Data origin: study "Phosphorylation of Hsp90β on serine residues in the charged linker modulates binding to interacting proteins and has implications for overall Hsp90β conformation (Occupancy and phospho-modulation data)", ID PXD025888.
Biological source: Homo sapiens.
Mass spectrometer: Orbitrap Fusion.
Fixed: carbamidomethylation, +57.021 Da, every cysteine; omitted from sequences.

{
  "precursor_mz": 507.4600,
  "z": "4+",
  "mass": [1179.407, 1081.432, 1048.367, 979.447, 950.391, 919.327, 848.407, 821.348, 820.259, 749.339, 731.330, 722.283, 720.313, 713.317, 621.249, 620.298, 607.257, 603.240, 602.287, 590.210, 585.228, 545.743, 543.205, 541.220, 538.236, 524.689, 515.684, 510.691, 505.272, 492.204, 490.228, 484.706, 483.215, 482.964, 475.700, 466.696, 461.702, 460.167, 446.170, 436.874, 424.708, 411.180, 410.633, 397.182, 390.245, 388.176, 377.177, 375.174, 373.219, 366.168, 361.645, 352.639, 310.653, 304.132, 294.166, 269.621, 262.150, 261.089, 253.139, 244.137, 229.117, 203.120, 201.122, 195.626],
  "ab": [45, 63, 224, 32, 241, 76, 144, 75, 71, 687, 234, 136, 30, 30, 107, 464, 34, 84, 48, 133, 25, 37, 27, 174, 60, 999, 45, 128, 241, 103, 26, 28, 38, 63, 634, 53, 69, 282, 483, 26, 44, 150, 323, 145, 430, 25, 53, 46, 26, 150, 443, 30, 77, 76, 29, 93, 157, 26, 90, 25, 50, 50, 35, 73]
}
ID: HREDS[+79.9663]DVEMVEDDSRK (firm)
Modifications: phosphorylation on S5 | Monoisotopic mass: 2025.8099 Da | Mass error: +0.5 ppm | Matched intensity: 82% | Organism: Homo sapiens
Annotated peaks: 195.626 y3++, 201.122 internal VE-CO, 229.117 internal VE, 244.137 y4-H2O++, 253.139 y4++, 261.089 internal EM, 269.621 b4++, 294.166 b2+, 304.132 b5-H3PO4++, 310.653 y5++, 361.645 b6-H3PO4++, 366.168 y6-H2O++, 373.219 y3-NH3+, 375.174 y6++, 390.245 y3+, 410.633 b6++, 411.180 b7-H3PO4++, 424.708 y7++, 460.167 b7++, 475.700 b8-H3PO4++, 482.964 p-H3PO4++++, 483.215 p-H3PO4++++ isotope, 490.228 y8++, 505.272 y4+, 515.684 b8-H2O++, 524.689 b8++, 538.236 b4+, 541.220 b9-H3PO4++, 545.743 y9-H2O++, 590.210 b9++, 602.287 y5-H2O+, 607.257 b5-H3PO4+, 620.298 y5+, 722.283 b6-H3PO4+, 731.330 y6-H2O+, 749.339 y6+, 820.259 b6+, 821.348 b7-H3PO4+, 848.407 y7+, 919.327 b7+, 950.391 b8-H3PO4+, 979.447 y8+, 1048.367 b8+, 1081.432 b9-H3PO4+, 1179.407 b9+